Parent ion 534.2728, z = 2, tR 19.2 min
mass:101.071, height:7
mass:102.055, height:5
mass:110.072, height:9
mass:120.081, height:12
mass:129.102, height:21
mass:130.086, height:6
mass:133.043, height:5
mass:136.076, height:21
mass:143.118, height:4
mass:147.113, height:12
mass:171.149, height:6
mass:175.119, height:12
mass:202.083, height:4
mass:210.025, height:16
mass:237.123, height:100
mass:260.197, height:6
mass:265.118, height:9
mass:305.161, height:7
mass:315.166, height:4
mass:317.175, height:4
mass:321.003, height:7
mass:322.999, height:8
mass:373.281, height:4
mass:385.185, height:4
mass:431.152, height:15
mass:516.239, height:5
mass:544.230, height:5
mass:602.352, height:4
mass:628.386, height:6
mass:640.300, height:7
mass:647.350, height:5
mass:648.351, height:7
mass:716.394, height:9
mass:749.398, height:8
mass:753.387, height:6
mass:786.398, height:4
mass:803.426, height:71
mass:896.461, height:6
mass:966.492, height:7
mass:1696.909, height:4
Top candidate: TYSNNDILK
Certainty: almost certain, 99%
Chemical formula: C46H74N12O17
Monoisotopic mass: 1066.5295 Da
Precursor mass error: +1.5 ppm
Bond coverage: 7 of 8
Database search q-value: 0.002
Protein match: Elongation factor 1-gamma family protein (ACA1_268910, L8H2Q1)
Species: Acanthamoeba castellanii
Fragment ions:
mass:101.071, height:7, annotation:none
mass:102.055, height:5, annotation:none
mass:110.072, height:9, annotation:none
mass:120.081, height:12, annotation:none
mass:129.102, height:21, annotation:y1-H2O
mass:130.086, height:6, annotation:y1-NH3
mass:133.043, height:5, annotation:none
mass:136.076, height:21, annotation:Imm-Y
mass:143.118, height:4, annotation:none
mass:147.113, height:12, annotation:y1
mass:171.149, height:6, annotation:none
mass:175.119, height:12, annotation:none
mass:202.083, height:4, annotation:int SN
mass:210.025, height:16, annotation:none
mass:237.123, height:100, annotation:a2
mass:260.197, height:6, annotation:y2
mass:265.118, height:9, annotation:b2
mass:305.161, height:7, annotation:none
mass:315.166, height:4, annotation:none
mass:317.175, height:4, annotation:none
mass:321.003, height:7, annotation:none
mass:322.999, height:8, annotation:none
mass:373.281, height:4, annotation:y3
mass:385.185, height:4, annotation:none
mass:431.152, height:15, annotation:int SNND
mass:516.239, height:5, annotation:none
mass:544.230, height:5, annotation:none
mass:602.352, height:4, annotation:y5
mass:628.386, height:6, annotation:none
mass:640.300, height:7, annotation:none
mass:647.350, height:5, annotation:none
mass:648.351, height:7, annotation:none
mass:716.394, height:9, annotation:y6
mass:749.398, height:8, annotation:none
mass:753.387, height:6, annotation:none
mass:786.398, height:4, annotation:y7-NH3
mass:803.426, height:71, annotation:y7
mass:896.461, height:6, annotation:none
mass:966.492, height:7, annotation:y8
mass:1696.909, height:4, annotation:none

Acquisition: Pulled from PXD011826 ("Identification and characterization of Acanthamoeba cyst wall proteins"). Organism(s): Acanthamoeba castellanii str. Neff. Cleaved with trypsin.